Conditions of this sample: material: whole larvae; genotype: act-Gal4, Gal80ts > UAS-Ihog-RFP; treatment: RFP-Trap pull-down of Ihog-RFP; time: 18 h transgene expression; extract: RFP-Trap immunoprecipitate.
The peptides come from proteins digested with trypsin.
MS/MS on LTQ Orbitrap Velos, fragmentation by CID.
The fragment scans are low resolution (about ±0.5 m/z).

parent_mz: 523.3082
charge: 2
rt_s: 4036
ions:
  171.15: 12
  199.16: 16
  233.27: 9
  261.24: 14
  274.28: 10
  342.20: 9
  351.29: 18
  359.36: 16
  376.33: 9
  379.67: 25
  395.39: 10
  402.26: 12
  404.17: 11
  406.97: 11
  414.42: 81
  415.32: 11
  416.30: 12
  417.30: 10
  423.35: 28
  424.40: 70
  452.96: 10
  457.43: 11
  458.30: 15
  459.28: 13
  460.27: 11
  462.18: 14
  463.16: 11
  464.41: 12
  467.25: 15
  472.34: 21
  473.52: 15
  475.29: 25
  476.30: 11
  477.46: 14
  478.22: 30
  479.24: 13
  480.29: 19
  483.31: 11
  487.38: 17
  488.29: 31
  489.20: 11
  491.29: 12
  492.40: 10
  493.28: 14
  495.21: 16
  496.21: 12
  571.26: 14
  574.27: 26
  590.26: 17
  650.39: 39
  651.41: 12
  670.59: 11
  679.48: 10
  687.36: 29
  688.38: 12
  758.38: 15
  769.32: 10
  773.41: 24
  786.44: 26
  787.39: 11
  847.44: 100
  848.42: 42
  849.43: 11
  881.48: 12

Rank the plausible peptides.
VVC(+57.02)LVQLSK
Confidence in the match: near certain, 98%

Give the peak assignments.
[(475.29, "y4"), (574.27, "y5"), (687.36, "y6"), (847.44, "y7"), (424.40, "y7++"), (199.16, "b2"), (359.36, "b3"), (472.34, "b4"), (571.26, "b5"), (881.48, "b8-H2O"), (171.15, "a2"), (688.38, "y6 iso1"), (848.42, "y7 iso1")]